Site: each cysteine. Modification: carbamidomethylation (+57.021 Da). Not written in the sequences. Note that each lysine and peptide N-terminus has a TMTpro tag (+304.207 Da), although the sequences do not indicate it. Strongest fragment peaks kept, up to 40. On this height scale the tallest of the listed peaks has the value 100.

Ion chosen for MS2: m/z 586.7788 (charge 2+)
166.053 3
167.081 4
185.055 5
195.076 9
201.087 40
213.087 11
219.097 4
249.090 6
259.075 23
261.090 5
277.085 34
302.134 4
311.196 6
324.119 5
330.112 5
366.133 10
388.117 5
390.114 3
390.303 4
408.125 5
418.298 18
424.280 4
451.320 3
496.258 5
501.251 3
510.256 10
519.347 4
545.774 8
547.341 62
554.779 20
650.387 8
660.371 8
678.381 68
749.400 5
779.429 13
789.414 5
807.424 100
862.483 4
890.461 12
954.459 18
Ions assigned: y2-H2O = 201.087, y2 = 219.097, int EM(+15.99)-CO = 249.090, int EM(+15.99)-H2O = 259.075, int EM = 261.090, int EM(+15.99) = 277.085, y3-CH4SO = 302.134, y3 = 366.133, int MEM(+15.99)-H2O = 390.114, a1 = 390.303, int MEM(+15.99) = 408.125, b1 = 418.298, a2 = 519.347, b2 = 547.341, precursor-CH4SO++ = 554.779, a3 = 650.387, b3-H2O = 660.371, b3 = 678.381, a4 = 779.429, b4-H2O = 789.414, b4 = 807.424, b5-CH4SO = 890.461, b5 = 954.459
Proposed peptides:
- LEMEM(+15.99)EA 98%
Formula: C42[13C]7H82N8[15N]2O18S2 | Precursor mass error: +0.4 ppm | Intensity explained: 83% | Cleavages seen: 5 of 6

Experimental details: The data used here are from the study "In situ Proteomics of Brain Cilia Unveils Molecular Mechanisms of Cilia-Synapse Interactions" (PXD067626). The sample derives from Mus musculus. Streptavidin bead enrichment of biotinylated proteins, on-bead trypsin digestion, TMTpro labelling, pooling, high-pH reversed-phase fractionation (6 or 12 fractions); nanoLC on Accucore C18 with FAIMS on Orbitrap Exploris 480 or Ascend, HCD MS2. Sample details: extract: streptavidin-enriched biotinylated proteins; fraction: fraction 1. Protein digestion was performed with trypsin. Acquired with HCD fragmentation.